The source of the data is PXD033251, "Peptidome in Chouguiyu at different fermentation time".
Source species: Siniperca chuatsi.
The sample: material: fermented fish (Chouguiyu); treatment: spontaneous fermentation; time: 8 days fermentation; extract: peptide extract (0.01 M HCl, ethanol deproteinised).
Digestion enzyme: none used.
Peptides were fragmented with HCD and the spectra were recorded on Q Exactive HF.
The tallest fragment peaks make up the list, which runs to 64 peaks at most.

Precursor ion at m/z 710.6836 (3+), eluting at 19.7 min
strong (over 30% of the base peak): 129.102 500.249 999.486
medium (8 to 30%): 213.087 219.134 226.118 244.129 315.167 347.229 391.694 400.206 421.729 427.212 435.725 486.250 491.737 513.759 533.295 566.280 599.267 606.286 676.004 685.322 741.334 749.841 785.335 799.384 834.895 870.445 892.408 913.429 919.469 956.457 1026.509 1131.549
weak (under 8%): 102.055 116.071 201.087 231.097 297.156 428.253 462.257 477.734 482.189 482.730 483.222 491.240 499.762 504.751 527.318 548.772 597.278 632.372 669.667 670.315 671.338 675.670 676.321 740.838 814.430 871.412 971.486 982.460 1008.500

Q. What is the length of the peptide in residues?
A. 19 amino acid residues.

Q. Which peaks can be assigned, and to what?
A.
mz,ion
102.055,immonium E
201.087,int(AE)
213.087,int(PD)
219.134,y2
231.097,int(TE)
244.129,int(DK)
315.167,int(ADK)
347.229,y3
391.694,b6-NH3^2
400.206,b6^2
427.212,b7-NH3^2
428.253,int(ADKI)
435.725,b7^2
462.257,y4
491.240,b8-H2O^2
491.737,b8-NH3^2
500.249,b8^2
533.295,y5
548.772,b9^2
566.280,y11^2
597.278,b10-H2O^2
599.267,int(PDGTEV)
606.286,b10^2
671.338,b5
676.321,b12-H2O^2
685.322,b12^2
740.838,b13-H2O^2
741.334,b13-NH3^2
749.841,b13^2
799.384,b14^2
834.895,b15^2
870.445,b7
892.408,b16^2
919.469,y9
956.457,b17^2
971.486,a8
982.460,b8-NH3
999.486,b8
1131.549,y11

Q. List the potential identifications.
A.
1) KQREEQAEPDGTEVADKIS - 99%

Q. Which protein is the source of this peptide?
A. Fast skeletal muscle myosin heavy chain isoform 2 (G0YU49), residues 369 to 387 (shared; other genes: 5).

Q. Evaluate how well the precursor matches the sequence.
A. m/z calculated: 710.6818. Resulting error: +2.5 ppm.

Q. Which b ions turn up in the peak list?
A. b5, b6, b7, b8, b9, b10, b12, b13, b14, b15, b16 and b17.